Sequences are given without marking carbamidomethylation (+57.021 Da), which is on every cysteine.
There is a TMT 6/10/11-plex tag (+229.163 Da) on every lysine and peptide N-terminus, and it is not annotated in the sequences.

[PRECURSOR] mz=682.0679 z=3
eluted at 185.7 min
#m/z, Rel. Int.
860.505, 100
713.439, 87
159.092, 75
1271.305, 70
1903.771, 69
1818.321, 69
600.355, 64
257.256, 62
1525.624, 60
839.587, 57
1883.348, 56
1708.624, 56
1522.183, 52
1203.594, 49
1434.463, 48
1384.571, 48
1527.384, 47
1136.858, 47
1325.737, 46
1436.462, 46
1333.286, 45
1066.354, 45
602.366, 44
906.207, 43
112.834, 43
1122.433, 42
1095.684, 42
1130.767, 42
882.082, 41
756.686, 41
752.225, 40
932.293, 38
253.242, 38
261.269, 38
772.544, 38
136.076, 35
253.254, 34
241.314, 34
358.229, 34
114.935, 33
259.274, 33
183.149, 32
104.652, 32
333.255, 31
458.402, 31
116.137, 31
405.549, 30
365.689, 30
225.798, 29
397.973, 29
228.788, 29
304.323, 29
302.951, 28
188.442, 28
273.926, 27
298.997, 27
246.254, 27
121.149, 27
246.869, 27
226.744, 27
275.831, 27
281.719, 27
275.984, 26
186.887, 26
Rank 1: QLEIFWVPLSPEK (good)
Modified residues: only the fixed ones
Precursor error: +0.4 ppm
Explained intensity: 15%
Organism: Mytilus galloprovincialis
Peak annotations:
mz,ion
602.37,y3
358.23,b1
600.36,b3
713.44,b4
860.51,b5
159.09,immonium W

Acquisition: Sampled organism(s): Mytilus galloprovincialis. The sample: material: oocytes; multiplexed conditions: seawater control, DMSO 1.5 M, ethylene glycol 1.5 M, each cryoprotectant with flash freezing or monitored slow freezing; fraction: 7. Enzyme used for proteolysis: trypsin. Acquired on LTQ Orbitrap Elite.